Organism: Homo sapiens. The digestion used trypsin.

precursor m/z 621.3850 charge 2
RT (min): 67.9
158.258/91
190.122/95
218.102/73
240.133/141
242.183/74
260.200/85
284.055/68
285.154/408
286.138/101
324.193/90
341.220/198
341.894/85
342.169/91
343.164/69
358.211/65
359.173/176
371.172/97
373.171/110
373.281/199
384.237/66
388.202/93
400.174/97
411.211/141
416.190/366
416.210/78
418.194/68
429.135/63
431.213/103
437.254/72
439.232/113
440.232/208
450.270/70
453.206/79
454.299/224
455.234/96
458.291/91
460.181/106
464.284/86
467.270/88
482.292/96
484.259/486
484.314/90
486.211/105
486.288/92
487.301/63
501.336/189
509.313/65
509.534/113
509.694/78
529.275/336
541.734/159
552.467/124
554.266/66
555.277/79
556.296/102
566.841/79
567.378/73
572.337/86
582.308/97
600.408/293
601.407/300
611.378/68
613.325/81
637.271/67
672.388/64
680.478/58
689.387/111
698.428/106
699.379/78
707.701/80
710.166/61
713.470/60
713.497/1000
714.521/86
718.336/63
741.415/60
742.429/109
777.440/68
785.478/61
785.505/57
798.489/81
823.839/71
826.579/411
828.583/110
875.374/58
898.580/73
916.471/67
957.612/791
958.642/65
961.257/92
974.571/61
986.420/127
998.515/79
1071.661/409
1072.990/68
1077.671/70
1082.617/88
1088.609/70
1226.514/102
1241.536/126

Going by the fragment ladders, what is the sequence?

Since the precursor at m/z 621.3850 has charge 2+, its neutral mass is 1240.755 Da.

From the C-terminus, the y series, with water plus one proton (19.018) as its origin:
y2 260.200: +241.182 = a gap (could be K + L/I, in either order)
y3 373.281: +113.081 = L/I
y4 501.336: +128.055 = Q
y5 600.408: +99.072 = V
y6 713.497: +113.089 = L/I
y7 826.579: +113.082 = L/I
y8 957.612: +131.033 = M
y9 1071.661: +114.049 = N
The gap from the last y ion to the whole peptide (MH+) is 170.10, which corresponds to L/I with the terminal +57.02

We read the b series from the N-terminus, starting from a proton (1.007):
b2 285.154: +284.147 = a gap (could be F + H, or Q + R, in either order)
b3 416.190: +131.036 = M
b4 529.275: +113.085 = L/I

The steps fix [Carbamidomethyl]-LNMLLVQL<241.182>, where a mass stands for residues that they leave open. Each L may be isoleucine.

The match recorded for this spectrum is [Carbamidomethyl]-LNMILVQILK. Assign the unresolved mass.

241.182: LK, 241.179 by calculation
Calculated mass 1240.758 Da; observed 1240.755 Da.

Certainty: 90%
Peak annotations:
260.200,y2
285.154,b2
341.220,int. LVQ
359.173,int. NMI
373.281,y3
388.202,a3
416.190,b3
454.299,int. ILVQ
484.314,y4-NH3
501.336,y4
529.275,b4
600.408,y5
713.497,y6
826.579,y7
957.612,y8
1071.661,y9